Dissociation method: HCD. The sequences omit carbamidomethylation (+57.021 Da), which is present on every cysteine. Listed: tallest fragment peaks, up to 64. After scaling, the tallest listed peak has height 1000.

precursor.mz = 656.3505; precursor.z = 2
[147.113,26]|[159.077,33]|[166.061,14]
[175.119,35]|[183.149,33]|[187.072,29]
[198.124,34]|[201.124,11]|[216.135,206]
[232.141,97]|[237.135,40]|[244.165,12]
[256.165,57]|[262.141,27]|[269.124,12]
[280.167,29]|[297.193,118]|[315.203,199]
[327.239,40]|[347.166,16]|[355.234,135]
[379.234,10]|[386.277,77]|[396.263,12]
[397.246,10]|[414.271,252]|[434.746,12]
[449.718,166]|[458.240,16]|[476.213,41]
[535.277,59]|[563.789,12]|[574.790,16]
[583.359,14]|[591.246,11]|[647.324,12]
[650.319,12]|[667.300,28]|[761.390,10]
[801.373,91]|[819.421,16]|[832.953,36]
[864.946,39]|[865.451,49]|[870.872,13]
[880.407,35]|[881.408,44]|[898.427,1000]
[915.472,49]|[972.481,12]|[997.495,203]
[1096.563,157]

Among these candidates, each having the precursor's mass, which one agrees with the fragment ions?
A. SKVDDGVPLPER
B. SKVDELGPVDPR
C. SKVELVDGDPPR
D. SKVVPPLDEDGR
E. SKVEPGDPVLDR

Answer: D (SKVVPPLDEDGR). Ion types: b and y; matched: 5 for A, 5 for B, 5 for C, 12 for D and 5 for E.

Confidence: 0.99
Fragment ions:
y1: 175.119
y2: 232.141
y3: 347.166
y4: 476.213
y7: 801.373
y8: 898.427
y8²⁺: 449.718
y9: 997.495
y10: 1096.563
b2: 216.135
b3: 315.203
b4: 414.271
y8-NH3: 881.408
b2-H2O: 198.124
b3-H2O: 297.193
b4-H2O: 396.263
b4-NH3: 397.246
a4: 386.277
KVV internal: 327.239